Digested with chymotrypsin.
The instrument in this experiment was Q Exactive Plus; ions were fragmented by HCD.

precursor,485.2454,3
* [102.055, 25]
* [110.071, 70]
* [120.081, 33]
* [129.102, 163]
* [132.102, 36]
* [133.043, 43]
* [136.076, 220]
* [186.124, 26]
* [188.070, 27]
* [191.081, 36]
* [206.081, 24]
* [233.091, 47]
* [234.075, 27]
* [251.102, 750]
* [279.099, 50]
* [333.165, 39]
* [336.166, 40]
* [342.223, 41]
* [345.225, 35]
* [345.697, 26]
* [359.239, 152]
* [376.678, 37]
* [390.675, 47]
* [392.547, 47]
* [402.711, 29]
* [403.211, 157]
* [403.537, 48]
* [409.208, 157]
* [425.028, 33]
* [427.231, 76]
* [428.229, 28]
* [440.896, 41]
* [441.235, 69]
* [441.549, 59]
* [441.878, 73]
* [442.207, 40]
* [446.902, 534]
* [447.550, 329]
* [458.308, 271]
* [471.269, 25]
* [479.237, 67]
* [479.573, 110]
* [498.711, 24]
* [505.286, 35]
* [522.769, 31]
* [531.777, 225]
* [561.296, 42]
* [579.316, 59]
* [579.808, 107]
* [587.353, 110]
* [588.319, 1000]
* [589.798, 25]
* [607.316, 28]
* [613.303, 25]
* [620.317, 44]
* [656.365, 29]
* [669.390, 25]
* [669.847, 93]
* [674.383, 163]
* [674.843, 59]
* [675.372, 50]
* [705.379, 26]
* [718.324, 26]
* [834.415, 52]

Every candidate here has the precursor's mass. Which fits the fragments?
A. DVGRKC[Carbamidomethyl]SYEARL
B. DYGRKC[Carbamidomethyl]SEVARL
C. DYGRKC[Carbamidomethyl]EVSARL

Candidate B. b and y ions matched: 5 for A, 12 for B and 9 for C.

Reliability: 0.99
Ions assigned: y10^2 (588.319); a2 (251.102); y11^3 (446.902); y4 (458.308); immonium Y (136.076); y6 (674.383); y3 (359.239); y5 (587.353); p-NH3^3 (479.573); y10-NH3^2 (579.808); y11^2 (669.847); p-H2O^3 (479.237); y10-H2O^2 (579.316); y7 (834.415); b2 (279.099); b6^2 (390.675); y10^3 (392.547); b5 (620.317); immonium C(cam) (133.043); internal GRK (342.223); y1 (132.102); internal YGRK (505.286); y6-H2O (656.365); immonium E (102.055); b8^2 (498.711)